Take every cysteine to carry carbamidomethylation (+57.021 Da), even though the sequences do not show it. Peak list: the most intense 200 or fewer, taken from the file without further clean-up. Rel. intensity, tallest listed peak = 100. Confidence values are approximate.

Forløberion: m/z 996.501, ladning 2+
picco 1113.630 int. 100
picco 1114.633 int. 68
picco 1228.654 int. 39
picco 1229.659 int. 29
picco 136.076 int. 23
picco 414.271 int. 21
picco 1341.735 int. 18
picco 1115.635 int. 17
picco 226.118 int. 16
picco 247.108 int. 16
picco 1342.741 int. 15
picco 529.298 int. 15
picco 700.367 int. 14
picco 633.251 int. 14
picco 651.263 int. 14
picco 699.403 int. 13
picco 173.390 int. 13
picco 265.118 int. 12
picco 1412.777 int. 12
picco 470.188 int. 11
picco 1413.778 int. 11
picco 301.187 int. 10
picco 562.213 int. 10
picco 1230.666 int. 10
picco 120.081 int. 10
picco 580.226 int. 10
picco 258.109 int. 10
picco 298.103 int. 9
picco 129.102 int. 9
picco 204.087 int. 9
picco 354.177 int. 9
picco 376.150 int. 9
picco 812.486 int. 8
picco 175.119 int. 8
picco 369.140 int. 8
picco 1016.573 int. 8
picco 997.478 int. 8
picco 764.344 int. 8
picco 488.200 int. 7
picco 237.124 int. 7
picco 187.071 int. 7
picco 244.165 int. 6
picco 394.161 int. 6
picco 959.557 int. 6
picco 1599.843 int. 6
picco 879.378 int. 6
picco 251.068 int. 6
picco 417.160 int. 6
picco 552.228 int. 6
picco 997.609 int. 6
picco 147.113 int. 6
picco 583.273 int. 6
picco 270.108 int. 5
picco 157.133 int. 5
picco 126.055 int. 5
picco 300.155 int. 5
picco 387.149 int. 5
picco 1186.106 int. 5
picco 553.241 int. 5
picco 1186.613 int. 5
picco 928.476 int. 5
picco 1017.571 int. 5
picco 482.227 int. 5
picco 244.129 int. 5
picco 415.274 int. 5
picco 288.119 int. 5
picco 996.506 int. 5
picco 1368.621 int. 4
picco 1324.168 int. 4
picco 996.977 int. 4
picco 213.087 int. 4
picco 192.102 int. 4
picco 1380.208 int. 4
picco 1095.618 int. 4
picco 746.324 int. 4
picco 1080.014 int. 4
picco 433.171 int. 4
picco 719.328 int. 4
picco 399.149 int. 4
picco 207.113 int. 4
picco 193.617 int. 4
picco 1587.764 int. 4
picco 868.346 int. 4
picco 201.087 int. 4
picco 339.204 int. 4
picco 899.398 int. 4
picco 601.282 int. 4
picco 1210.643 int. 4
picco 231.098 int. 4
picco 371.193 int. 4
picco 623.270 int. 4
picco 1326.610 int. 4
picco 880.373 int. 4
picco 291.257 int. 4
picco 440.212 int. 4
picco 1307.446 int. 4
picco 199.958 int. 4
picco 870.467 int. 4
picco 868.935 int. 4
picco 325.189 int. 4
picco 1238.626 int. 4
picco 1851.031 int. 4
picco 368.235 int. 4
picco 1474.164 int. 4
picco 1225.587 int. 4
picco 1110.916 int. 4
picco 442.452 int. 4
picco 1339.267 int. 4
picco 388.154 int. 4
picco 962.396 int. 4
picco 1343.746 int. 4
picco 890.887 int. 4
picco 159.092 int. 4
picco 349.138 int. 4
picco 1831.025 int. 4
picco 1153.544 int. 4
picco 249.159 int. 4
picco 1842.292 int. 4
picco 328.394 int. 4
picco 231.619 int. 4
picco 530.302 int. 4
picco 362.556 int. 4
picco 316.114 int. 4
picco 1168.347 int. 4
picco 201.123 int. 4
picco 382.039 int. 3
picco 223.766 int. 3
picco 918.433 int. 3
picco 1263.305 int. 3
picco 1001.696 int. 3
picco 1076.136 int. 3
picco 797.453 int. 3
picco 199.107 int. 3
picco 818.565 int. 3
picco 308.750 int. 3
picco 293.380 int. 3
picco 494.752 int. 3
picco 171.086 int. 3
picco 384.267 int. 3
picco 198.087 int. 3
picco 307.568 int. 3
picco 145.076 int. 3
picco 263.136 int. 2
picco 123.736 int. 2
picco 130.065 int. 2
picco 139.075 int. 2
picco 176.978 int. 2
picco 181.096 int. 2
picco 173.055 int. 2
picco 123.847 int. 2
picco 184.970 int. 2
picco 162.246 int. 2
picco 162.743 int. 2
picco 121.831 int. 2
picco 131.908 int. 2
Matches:
  YTEGEAIDPGFLGLDIGPK (prob. 99%)
PTMs: none | Calculated monoisotopic mass: 1990.9888 Da | Explained intensity: 61% | Backbone bonds with an ion: 15 of 18 | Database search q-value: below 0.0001 | Precursor neutral mass: 1990.987 Da | Order not shown by the fragments: Y1-T2, G4-E5, G13-L14
Annotated peaks:
y11	1113.630
y11 13C	1114.633
y12	1228.654
y12 13C	1229.659
Y immonium	136.076
y4	414.271
y13	1341.735
y11 13C2	1115.635
b2-H2O	247.108
y13 13C	1342.741
y5	529.298
b6-H2O	633.251
b6	651.263
y7	699.403
b2	265.118
y14	1412.777
y14 13C	1413.778
y3	301.187
b5-H2O	562.213
y12 13C2	1230.666
F immonium	120.081
b5	580.226
int(GEA)	258.109
int(EGE-H2O)	298.103
y1-H2O	129.102
b3-H2O	376.150
y8	812.486
y10	1016.573
b7	764.344
a2	237.124
int(EG)	187.071
y2	244.165
b3	394.161
y9	959.557
b8	879.378
int(TEGE)	417.160
a5	552.228
y1	147.113
int(DPG)	270.108
int(AID)	300.155
int(EGEA)	387.149
y10 13C	1017.571
y4 13C	415.274
int(TEG)	288.119
prec++	996.506
int(DP)	213.087
y11-H2O	1095.618
b4-H2O	433.171
int(EA)	201.087
y12-H2O	1210.643
int(TE)	231.098
int(GEAI)	371.193
a6	623.270
y13 13C2	1343.746
y5 13C	530.302
int(EGE)	316.114

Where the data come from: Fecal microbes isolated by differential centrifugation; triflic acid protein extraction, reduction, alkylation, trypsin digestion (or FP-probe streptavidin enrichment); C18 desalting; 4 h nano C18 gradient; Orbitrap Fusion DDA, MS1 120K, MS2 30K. Recorded for this sample: organism: human gut microbiota; material: fecal microbes (stool). For digestion, trypsin was used. Precursors were fragmented using HCD; instrument: Orbitrap Fusion.